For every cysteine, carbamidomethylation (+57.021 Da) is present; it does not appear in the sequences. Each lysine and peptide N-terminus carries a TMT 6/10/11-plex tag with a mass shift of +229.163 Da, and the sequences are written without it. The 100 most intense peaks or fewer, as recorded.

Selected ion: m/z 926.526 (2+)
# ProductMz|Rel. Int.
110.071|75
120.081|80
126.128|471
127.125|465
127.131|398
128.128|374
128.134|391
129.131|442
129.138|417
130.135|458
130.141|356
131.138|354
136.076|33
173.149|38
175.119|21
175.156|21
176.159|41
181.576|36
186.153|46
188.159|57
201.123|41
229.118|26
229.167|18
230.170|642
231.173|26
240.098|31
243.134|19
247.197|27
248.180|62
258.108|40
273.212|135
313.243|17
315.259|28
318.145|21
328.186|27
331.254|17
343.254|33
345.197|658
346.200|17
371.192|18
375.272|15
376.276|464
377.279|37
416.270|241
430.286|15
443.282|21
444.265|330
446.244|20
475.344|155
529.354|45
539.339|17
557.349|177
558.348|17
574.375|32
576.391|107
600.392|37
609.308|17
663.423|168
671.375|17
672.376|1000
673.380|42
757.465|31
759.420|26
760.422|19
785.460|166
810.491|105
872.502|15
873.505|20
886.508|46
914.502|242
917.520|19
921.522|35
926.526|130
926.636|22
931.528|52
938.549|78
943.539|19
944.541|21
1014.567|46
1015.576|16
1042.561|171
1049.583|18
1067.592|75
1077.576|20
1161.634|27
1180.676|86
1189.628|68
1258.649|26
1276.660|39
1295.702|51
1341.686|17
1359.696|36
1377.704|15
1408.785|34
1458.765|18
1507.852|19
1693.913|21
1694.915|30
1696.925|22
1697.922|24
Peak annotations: 120.081 (F immonium) | 126.128 (tag reporter) | 127.125 (tag reporter) | 127.131 (tag reporter) | 128.128 (tag reporter) | 128.134 (tag reporter) | 129.131 (tag reporter) | 129.138 (tag reporter) | 130.135 (tag reporter) | 130.141 (tag reporter) | 131.138 (tag reporter) | 201.123 (int. TV) | 229.118 (int. LD) | 230.170 (intact tag) | 231.173 (intact tag iso1) | 240.098 (int. EQ-H2O) | 243.134 (int. IE) | 258.108 (int. EQ) | 328.186 (int. VLD) | 345.197 (b1) | 346.200 (b1 iso1) | 371.192 (int. IEQ) | 376.276 (y1) | 377.279 (y1 iso1) | 416.270 (a2) | 444.265 (b2) | 475.344 (y2) | 529.354 (a3) | 539.339 (b3-H2O) | 557.349 (b3) | 558.348 (b3 iso1) | 576.391 (y3) | 663.423 (y4) | 672.376 (b4) | 673.380 (b4 iso1) | 757.465 (a5) | 785.460 (b5) | 810.491 (y5) | 886.508 (a6) | 914.502 (b6) | 917.520 (p-H2O²⁺) | 921.522 (y6-NH3) | 926.526 (p²⁺) | 938.549 (y6) | 1014.567 (a7) | 1015.576 (a7 iso1) | 1042.561 (b7) | 1049.583 (y7-H2O) | 1067.592 (y7) | 1161.634 (a8) | 1180.676 (y8) | 1189.628 (b8) | 1258.649 (b9-H2O) | 1276.660 (b9) | 1295.702 (y9) | 1359.696 (b10-H2O) | 1377.704 (b10) | 1408.785 (y10) | 1458.765 (b11-H2O) | 1507.852 (y11)
Interpretation: DVLDIEQFSTVK
Confidence in the match: 99%
Modifications: only the fixed ones
Bonds covered: 11 of 11
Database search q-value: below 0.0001
Precursor neutral mass: 1851.037 Da
Residues whose order the peaks leave open: none

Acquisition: Sampled organism(s): Mus musculus. Recorded for this sample: strain: C57BL/6J background; material: hippocampus; time: postnatal day 20; extract: total proteome (phospho-enrichment flow-through), high-pH reversed-phase fraction; tmt mix: 5 control and 5 Ndr1/2 double knockout hippocampi; fraction: high-pH fraction 4. The protease here was trypsin. Precursors were fragmented using HCD; instrument: Orbitrap Eclipse.